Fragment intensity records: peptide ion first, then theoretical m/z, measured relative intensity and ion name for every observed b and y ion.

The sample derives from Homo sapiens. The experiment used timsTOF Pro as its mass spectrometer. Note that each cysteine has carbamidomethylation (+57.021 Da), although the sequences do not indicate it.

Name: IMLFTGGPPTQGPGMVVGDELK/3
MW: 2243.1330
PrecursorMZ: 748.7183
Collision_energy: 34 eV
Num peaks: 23
358.216 49 b3
504.266 44 y4
551.284 63 y11++
561.288 100 y5
615.313 65 y12++
660.356 73 y6
663.353 29 b6
720.375 41 b7
759.425 64 y7
762.890 85 y15++
791.401 71 y16++
817.428 42 b8
819.911 93 y17++
870.435 48 y18++
890.465 65 y8
947.487 23 y9
1000.512 39 y20++
1015.528 39 b10
1044.539 7 y10
1101.561 38 y11
1143.587 45 b11
1200.608 46 b12
1330.667 47 y13

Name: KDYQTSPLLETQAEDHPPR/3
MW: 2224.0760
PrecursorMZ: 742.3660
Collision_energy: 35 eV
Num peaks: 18
244.129 34 b2
369.224 85 y3
407.193 43 b3
590.273 81 y10++
621.310 68 y5
638.825 99 b11++
723.331 62 b6
750.353 53 y6
821.390 75 y7
845.923 100 y15++
860.407 83 b15++
928.937 46 b16++
933.468 74 b8
949.449 57 y8
1046.552 35 b9
1050.496 72 y9
1179.539 63 y10
1604.780 25 b14

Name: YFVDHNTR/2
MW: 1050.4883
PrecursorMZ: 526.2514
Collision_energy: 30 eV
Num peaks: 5
311.139 84 b2
527.268 100 y4
642.295 97 y5
741.364 93 y6
888.432 49 y7

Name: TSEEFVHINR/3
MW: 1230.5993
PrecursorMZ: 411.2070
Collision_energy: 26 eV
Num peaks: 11
289.162 20 y2
402.246 100 y3
457.746 47 y7++
472.230 33 b8++
522.267 46 y8++
539.305 82 y4
594.241 23 b5
638.373 33 y5
693.309 45 b6
785.442 29 y6
914.484 25 y7

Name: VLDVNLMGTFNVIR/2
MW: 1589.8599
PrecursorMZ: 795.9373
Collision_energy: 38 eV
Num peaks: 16
288.203 28 y2
328.187 40 b3
387.271 30 y3
427.255 33 b4
501.314 31 y4
541.298 8 b5
648.383 49 y5
654.382 28 b6
749.430 30 y6
785.423 28 b7
806.452 84 y7
937.492 100 y8
1050.576 83 y9
1164.619 45 y10
1263.688 3 y11
1378.715 34 y12

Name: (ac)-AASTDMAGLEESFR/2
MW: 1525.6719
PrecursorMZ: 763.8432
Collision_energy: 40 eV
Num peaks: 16
272.124 35 b3
373.172 43 b4
409.219 8 y3
488.199 48 b5
538.262 56 y4
619.239 41 b6
667.305 85 y5
690.276 43 b7
747.298 18 b8
780.389 46 y6
837.410 75 y7
908.447 100 y8
1039.488 61 y9
1154.515 67 y10
1255.562 12 y11
1342.594 26 y12

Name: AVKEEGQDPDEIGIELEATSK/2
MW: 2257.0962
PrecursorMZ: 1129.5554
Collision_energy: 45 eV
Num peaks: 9
428.250 57 b4
535.272 65 y5
557.293 85 b5
614.314 82 b6
777.399 70 y7
857.400 100 b8
947.504 64 y9
1401.711 42 y13
1481.712 21 b14

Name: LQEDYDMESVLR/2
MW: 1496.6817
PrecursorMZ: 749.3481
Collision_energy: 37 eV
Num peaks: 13
242.150 45 b2
371.193 62 b3
474.303 54 y4
486.219 46 b4
603.346 51 y5
649.283 13 b5
734.387 89 y6
764.310 37 b6
849.413 61 y7
1012.477 100 y8
1127.504 45 y9
1256.546 88 y10
1384.605 43 y11

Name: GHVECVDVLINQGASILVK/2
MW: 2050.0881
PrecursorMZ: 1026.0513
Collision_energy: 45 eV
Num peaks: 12
294.156 90 b3
359.265 79 y3
423.199 94 b4
472.349 100 y4
682.298 75 b6
687.440 48 y7
797.325 56 b7
815.499 72 y8
896.393 42 b8
929.541 56 y9
1155.710 27 y11
1468.873 98 y14

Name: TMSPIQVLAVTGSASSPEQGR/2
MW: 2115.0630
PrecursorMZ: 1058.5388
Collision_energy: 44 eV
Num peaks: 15
530.264 7 b5
586.294 73 y5
673.326 82 y6
757.391 100 b7
831.396 65 y8
870.475 55 b8
918.428 36 y9
941.512 79 b9
975.449 57 y10
1040.581 52 b10
1076.497 80 y11
1175.565 53 y12
1246.602 7 y13
1359.686 31 y14
1458.755 25 y15

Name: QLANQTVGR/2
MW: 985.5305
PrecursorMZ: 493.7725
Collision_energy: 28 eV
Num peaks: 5
432.257 16 y4
560.315 31 y5
674.358 85 y6
745.395 100 y7
858.479 28 y8